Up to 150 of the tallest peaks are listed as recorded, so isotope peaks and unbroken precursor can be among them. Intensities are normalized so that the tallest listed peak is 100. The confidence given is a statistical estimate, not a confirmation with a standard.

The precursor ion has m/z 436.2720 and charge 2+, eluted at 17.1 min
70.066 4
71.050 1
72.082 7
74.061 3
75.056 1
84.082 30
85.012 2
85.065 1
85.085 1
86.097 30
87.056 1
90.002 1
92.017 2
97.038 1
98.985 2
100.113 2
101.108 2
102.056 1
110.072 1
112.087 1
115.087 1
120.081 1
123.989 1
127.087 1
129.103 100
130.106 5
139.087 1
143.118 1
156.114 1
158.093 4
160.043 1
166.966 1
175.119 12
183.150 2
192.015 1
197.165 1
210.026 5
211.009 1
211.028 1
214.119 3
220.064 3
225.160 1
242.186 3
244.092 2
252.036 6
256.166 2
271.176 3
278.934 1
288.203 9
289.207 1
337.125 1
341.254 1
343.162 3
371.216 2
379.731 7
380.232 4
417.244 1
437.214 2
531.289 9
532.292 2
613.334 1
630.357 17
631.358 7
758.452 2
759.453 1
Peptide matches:
  LKVNELR (prob. 95%)
Mods: none
Chemical formula: C38H70N12O11
Precursor mass error: +0.9 ppm
Cleavages seen: 6 of 6
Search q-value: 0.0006
Species: Homo sapiens
Observed mass: 870.529 Da
Ions assigned: 72.08 [V immonium] | 84.08 [K-NH3 immonium] | 85.09 [K-NH3 immonium 13C] | 86.10 [L/I immonium] | 87.06 [N immonium] | 101.11 [K immonium] | 102.06 [E immonium] | 112.09 [R-NH3 immonium] | 158.09 [y1-NH3+] | 175.12 [y1+] | 225.16 [b2-NH3+] | 242.19 [b2+] | 271.18 [y2-NH3+] | 288.20 [y2+] | 289.21 [y2+ 13C] | 341.25 [b3+] | 343.16 [internal VNE] | 371.22 [y6-NH3++] | 379.73 [y6++] | 380.23 [y6++ 13C] | 417.24 [y3+] | 531.29 [y4+] | 532.29 [y4+ 13C] | 613.33 [y5-NH3+] | 630.36 [y5+] | 631.36 [y5+ 13C] | 758.45 [y6+] | 759.45 [y6+ 13C]

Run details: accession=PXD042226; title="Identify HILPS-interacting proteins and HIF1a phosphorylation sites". The material is from Homo sapiens. Sample details: material: in vitro kinase reaction (recombinant GST-HIF1a); treatment: kinase: PLK1 K82R (kinase-dead control). Protease used: trypsin. Spectra were acquired by HCD fragmentation; the instrument was Q Exactive.